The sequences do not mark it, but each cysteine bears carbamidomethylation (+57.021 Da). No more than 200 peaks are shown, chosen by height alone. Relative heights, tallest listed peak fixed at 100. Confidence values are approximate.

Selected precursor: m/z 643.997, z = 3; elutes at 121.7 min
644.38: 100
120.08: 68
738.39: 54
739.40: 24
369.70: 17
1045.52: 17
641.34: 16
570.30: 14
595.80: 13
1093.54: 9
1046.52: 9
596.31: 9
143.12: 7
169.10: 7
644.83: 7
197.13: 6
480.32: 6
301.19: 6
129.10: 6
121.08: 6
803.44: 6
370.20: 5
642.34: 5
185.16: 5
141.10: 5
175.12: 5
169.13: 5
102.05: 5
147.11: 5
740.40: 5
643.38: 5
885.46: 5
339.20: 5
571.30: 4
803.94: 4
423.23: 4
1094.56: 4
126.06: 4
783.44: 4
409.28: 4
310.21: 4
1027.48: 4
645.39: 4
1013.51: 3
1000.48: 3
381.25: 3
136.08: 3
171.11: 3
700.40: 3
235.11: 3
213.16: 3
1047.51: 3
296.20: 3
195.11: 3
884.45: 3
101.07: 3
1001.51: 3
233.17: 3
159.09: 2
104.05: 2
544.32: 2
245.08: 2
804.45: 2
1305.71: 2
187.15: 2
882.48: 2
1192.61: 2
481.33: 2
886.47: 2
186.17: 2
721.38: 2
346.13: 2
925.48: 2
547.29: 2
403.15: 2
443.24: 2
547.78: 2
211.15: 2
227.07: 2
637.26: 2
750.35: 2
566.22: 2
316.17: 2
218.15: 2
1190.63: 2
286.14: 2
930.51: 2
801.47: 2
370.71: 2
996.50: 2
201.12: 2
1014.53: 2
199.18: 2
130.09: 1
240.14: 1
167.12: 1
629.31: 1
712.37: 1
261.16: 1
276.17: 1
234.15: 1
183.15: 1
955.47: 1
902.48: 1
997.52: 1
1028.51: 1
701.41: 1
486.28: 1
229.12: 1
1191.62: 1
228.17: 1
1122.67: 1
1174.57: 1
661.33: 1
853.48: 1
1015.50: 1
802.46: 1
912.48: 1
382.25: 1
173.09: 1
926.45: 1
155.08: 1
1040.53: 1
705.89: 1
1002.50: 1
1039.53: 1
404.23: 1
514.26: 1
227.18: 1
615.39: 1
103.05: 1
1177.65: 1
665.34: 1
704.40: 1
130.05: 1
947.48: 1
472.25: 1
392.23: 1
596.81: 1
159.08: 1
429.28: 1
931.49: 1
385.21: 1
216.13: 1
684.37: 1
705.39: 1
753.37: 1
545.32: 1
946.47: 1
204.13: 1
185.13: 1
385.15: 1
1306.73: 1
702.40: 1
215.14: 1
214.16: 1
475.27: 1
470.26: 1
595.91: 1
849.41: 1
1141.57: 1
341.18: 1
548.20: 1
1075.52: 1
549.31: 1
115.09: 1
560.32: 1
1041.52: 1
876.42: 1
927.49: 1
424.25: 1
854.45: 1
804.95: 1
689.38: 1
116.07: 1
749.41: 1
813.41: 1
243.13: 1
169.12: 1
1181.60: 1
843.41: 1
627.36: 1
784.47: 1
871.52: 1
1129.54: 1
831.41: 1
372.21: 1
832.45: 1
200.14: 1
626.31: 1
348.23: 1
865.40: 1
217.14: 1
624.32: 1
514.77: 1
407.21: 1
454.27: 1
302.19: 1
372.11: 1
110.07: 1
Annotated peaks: 120.08 is F immonium | 738.39 is y6 | 739.40 is y6 M+1 | 369.70 is y6 2+ | 1045.52 is b10 | 641.34 is y5 | 570.30 is y4 | 1046.52 is b10 M+1 | 169.10 is internal PA | 197.13 is b2 | 480.32 is b5 | 121.08 is F immonium M+1 | 370.20 is y6 2+ M+1 | 642.34 is y5 M+1 | 185.16 is internal VI-CO | 141.10 is internal PA-CO | 175.12 is y1 | 169.13 is a2 | 102.05 is E immonium | 740.40 is y6 M+2 | 885.46 is y7 | 571.30 is y4 M+1 | 423.23 is y3 | 783.44 is b8-H2O | 409.28 is b4 | 310.21 is internal PVI | 1000.48 is y8 | 136.08 is Y immonium | 700.40 is b7 | 235.11 is internal AY | 213.16 is internal VI | 296.20 is b3 | 245.08 is internal ED | 186.17 is internal VI-CO M+1 | 346.13 is internal TED | 443.24 is y7 2+ | 227.07 is internal ED-H2O | 370.71 is y6 2+ M+2 | 276.17 is y2 | 701.41 is b7 M+1 | 1174.57 is b11-H2O | 912.48 is b9-H2O | 159.08 is internal GT | 214.16 is internal VI M+1 | 624.32 is y5-NH3
Plausible peptides:
1. VPVIAYGTEDFPAFFTR: 99%
Modified residues: none | Share of listed intensity explained: 48% | Bond coverage: 13 of 16 | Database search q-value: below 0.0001 | Observed mass: 1928.969 Da | Residues whose order the peaks leave open: V1-P2, Y6-G7, T8-E9
Probable second peptide in the scan: AVDVKPGNTMPLQFIPVGSIIHNVEMKPGK, 5+, precursor 644.15. Ions: 147.11 is y1 | 171.11 is b2 | 204.13 is y2 | 286.14 is b3 | 301.19 is y3 | 385.21 is b4 | 429.28 is y4 | 560.32 is y5 | 902.48 is y8 | 1013.51 is b10 | 1039.53 is y9

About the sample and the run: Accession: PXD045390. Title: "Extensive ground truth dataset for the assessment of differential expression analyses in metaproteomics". Proteins were subjected to digestion with trypsin. Recorded with HCD fragmentation (instrument: Orbitrap Exploris 480).